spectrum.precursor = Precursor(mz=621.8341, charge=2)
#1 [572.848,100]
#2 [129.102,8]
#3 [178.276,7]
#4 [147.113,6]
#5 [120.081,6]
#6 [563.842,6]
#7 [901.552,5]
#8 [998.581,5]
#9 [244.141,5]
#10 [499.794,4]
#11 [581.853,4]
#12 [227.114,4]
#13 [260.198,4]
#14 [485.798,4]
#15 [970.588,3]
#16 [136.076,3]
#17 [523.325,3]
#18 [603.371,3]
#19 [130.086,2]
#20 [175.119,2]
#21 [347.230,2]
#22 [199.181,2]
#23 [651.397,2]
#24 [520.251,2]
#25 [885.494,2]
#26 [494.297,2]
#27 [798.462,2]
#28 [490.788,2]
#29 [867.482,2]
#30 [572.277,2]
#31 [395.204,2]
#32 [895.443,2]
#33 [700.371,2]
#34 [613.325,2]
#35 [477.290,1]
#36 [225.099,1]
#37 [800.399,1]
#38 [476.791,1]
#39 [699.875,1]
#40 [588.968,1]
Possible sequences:
1. SRPKLS[+79.9663]FSLK - high, 98%
PTMs: phosphorylation on S6
Elemental formula: C53H92N15O17P
Bonds covered: 5 of 9
Order taken from the database: S1-R2, P3-S6
Fragment matches:
mz,ion
147.113,y1
260.198,y2
347.230,y3
494.297,y4
244.141,b2
129.102,y1-H2O
130.086,y1-NH3
901.552,y8-H3PO4
227.114,b2-NH3
651.397,b6-H3PO4
798.462,b7-H3PO4
885.494,b8-H3PO4
998.581,b9-H3PO4
499.794,b9-H3PO4^2
572.848,parent-H3PO4^2
613.325,parent-NH3^2
120.081,imm(F)

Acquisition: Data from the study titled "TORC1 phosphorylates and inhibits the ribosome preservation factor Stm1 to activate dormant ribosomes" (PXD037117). The study's record names Saccharomyces cerevisiae and Homo sapiens. Recorded for this sample: extract: phosphopeptides (Fe(III)-IMAC enrichment). The instrument was Orbitrap Fusion Lumos.